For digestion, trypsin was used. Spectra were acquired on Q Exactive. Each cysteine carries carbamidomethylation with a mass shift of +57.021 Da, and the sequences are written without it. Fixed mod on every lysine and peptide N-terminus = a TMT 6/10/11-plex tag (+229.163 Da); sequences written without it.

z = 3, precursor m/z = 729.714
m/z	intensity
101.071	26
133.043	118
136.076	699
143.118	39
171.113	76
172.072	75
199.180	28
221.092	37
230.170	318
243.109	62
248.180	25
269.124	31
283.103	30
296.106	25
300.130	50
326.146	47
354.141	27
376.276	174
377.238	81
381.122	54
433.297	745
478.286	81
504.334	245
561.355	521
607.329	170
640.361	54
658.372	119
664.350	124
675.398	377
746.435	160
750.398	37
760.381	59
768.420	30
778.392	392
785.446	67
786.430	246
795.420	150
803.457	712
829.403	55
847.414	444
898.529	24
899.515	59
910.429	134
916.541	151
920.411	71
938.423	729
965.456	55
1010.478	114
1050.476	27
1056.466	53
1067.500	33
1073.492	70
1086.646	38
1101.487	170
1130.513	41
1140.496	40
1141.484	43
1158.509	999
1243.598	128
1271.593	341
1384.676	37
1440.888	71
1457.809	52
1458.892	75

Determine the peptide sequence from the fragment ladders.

The neutral mass of the precursor (m/z 729.714, 3+) is 2186.120 Da.

y ions in order from the C-terminus, measured from water plus a proton (19.018):
y1 376.276: +357.258 = K(+229.16)
y2 433.297: +57.021 = G
y3 504.334: +71.037 = A
y4 561.355: +57.021 = G
y5 675.398: +114.043 = N
y6 746.435: +71.037 = A
y7 803.457: +57.022 = G
y8 916.541: +113.084 = L/I
y10 1086.646: +170.105 = a gap, perhaps A + V, or G + L/I
What is left from the last y ion to MH+: 1100.48 = a stretch of undetermined residues

b series, read from the N-terminus, starting from a proton (1.007):
b1 377.238: +376.231 = F with the terminal +229.16
b2 478.286: +101.048 = T
b3 607.329: +129.043 = E
b4 664.350: +57.021 = G
b5 778.392: +114.042 = N
b6 938.423: +160.031 = C(+57.02)
b7 1101.487: +163.064 = Y
b8 1158.509: +57.022 = G
b9 1271.593: +113.084 = L/I
b10 1384.676: +113.083 = L/I

The sequence assigned to this spectrum is FTEGNCYGLIGANGAGK, and its computed mass is 2186.120 Da. These steps cannot tell L from I.

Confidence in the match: secure
Interpreted peaks: 133.043 immonium C(cam), 136.076 immonium Y, 143.118 internal GL-28, 171.113 internal GL, 172.072 internal GN, 221.092 internal YG, 230.170 tag ion, 243.109 internal GAN, 300.130 internal GANG, 376.276 y1, 377.238 b1, 381.122 internal CYG, 433.297 y2, 478.286 b2, 504.334 y3, 561.355 y4, 607.329 b3, 658.372 y5-17, 664.350 b4, 675.398 y5, 746.435 y6, 750.398 a5, 760.381 b5-18, 778.392 b5, 786.430 y7-17, 803.457 y7, 899.515 y8-17, 910.429 a6, 916.541 y8, 920.411 b6-18, 938.423 b6, 1073.492 a7, 1086.646 y10, 1101.487 b7, 1130.513 a8, 1140.496 b8-18, 1141.484 b8-17, 1158.509 b8, 1243.598 a9, 1271.593 b9, 1384.676 b10